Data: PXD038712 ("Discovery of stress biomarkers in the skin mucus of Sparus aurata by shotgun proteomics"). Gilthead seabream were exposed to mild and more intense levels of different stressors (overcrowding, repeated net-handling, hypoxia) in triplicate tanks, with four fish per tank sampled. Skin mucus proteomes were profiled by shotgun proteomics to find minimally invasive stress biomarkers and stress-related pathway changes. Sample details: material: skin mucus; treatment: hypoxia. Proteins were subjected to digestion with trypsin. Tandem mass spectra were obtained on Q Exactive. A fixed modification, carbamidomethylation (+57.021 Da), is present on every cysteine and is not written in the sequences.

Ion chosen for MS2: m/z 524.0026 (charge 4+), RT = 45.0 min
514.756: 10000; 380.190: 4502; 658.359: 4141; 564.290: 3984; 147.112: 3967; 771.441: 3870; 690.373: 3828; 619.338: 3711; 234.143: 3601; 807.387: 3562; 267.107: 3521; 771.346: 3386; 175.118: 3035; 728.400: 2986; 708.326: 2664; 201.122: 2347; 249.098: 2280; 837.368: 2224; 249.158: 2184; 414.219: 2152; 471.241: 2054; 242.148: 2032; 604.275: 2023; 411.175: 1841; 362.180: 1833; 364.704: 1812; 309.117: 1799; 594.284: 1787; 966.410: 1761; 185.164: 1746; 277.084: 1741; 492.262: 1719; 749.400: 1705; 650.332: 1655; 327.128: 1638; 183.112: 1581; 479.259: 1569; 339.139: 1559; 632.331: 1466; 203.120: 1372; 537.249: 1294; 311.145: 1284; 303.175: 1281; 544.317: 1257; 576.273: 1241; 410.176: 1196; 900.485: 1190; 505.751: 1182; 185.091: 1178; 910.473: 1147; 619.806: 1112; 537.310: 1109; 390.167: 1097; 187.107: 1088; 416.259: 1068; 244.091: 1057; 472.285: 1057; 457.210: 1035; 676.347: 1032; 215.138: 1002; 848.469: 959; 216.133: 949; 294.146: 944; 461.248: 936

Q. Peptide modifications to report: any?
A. None to report.

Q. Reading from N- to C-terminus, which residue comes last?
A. Lysine, i.e. K.

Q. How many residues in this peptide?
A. 21 residues in total.

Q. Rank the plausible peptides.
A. EHLVDNEEVSGGHAGAGSLSK
Conf.: high, 99%

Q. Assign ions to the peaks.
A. y1+ 147.11, internal-SL-H2O 183.11, internal-VS 187.11, internal-SL 201.12, y2-H2O+ 216.13, y2+ 234.14, internal-NE 244.09, b2-H2O+ 249.10, b2+ 267.11, internal-SGGH 339.14, b3-H2O+ 362.18, b3+ 380.19, y9++ 414.22, b4-H2O+ 461.25, y11++ 471.24, b4+ 479.26, y12-H2O++ 505.75, y12++ 514.76, y13++ 564.29, b5-H2O+ 576.27, b5+ 594.28, y7+ 619.34, y14-H2O++ 619.81, y8+ 690.37, b6+ 708.33, b7+ 837.37, b8+ 966.41

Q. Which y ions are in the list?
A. y1, y2, y7, y8, y9, y11, y12 and y13.

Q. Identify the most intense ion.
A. m/z 514.756 is assigned as y12++, that is, the last 12 residues (SGGHAGAGSLSK), charge 2+.

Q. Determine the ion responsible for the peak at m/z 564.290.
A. m/z 564.290 = y13++; the last 13 residues (VSGGHAGAGSLSK), charge 2+.

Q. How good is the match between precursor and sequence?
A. Taking 524.0028 as the calculated m/z, the error equals -0.4 ppm.